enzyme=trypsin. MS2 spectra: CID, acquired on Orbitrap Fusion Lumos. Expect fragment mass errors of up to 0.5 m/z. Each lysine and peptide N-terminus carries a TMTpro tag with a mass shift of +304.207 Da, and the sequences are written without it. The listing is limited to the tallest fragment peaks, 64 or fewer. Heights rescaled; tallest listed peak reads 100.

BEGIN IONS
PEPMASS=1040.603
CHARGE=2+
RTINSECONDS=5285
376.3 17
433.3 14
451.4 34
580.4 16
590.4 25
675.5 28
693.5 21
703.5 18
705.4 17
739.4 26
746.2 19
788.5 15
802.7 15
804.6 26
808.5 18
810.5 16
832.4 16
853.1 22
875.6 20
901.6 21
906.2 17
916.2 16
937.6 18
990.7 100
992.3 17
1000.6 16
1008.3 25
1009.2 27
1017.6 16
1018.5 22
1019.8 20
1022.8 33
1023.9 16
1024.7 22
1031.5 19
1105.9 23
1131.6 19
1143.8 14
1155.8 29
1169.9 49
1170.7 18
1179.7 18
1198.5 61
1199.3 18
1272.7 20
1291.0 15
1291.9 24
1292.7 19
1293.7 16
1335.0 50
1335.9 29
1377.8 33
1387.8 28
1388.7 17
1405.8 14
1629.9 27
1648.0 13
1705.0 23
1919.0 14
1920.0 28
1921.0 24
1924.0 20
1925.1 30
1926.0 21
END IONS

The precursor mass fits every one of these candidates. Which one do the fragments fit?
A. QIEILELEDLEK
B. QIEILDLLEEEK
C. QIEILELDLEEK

Choice A, QIEILELEDLEK. In terms of matched b and y ions, the counts are 19 for A, 13 for B and 15 for C.

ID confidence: 99%
Peak assignments:
- y1, 451.4
- b9, 1387.8
- b3, 675.5
- b11, 1629.9
- y7²⁺, 590.4
- b5, 901.6
- y3, 693.5
- b8, 1272.7
- prec-H2O²⁺, 1031.5
- y5, 937.6
- y7, 1179.7
- y9²⁺, 703.5
- y4, 808.5
- b9+i, 1388.7
- y2, 580.4
- b4, 788.5
- y9, 1405.8
- b7, 1143.8
- b1, 433.3
- y11, 1648.0